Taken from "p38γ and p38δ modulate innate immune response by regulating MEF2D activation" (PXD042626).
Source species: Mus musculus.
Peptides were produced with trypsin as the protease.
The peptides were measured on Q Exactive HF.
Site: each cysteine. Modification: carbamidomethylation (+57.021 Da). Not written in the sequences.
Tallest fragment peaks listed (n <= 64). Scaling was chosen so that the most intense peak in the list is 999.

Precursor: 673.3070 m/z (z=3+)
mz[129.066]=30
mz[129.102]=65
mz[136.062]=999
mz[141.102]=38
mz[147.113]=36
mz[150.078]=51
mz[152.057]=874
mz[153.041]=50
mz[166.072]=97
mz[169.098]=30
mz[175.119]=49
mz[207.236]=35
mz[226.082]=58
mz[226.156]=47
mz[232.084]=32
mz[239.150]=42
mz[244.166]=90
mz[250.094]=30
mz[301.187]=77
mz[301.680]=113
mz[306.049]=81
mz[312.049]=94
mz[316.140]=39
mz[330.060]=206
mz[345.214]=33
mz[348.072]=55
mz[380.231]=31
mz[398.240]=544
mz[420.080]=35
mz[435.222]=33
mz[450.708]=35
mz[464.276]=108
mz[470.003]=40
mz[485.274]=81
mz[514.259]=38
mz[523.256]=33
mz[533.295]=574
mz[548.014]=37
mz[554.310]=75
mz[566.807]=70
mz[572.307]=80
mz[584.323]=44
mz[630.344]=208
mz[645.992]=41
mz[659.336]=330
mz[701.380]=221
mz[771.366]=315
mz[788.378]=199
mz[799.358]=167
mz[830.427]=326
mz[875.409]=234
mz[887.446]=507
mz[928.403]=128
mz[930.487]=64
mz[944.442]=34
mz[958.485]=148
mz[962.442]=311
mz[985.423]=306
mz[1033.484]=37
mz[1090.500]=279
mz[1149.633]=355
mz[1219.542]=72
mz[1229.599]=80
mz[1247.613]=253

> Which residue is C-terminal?
K = lysine.

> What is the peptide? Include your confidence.
#1 VRAHS(ph)PAEGASSESSSPGPK | 0.99

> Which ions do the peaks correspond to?
b5-H3PO4 533.295 | y4 398.240 | b9-H3PO4 887.446 | y7 659.336 | b8-H3PO4 830.427 | a7 771.366 | y10 962.442 | b9 985.423 | y12 1090.500 | y9 875.409 | b7-H3PO4 701.380 | b6-H3PO4 630.344 | y8 788.378 | b7 799.358 | b10-H3PO4 958.485 | b8 928.403 | b4 464.276 | y2 244.166 | y5 485.274 | y6 572.307 | y3 301.187 | y13 1219.542 | y1-H2O 129.102 | y2-H2O 226.156 | b2-NH3 239.150 | b5 2+ 316.140 | internal PA-CO 141.102 | y11 1033.484 | y1 147.113 | y4-H2O 380.231 | internal PA 169.098 | internal GA 129.066

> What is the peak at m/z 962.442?
The ion observed at m/z 962.442 is y10. It represents the last 10 residues (SSESSSPGPK), charge 1+.

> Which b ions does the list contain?
b4, b5, b7, b8 and b9.

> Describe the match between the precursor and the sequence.
With a calculated m/z of 673.3040, the error comes to +4.4 ppm.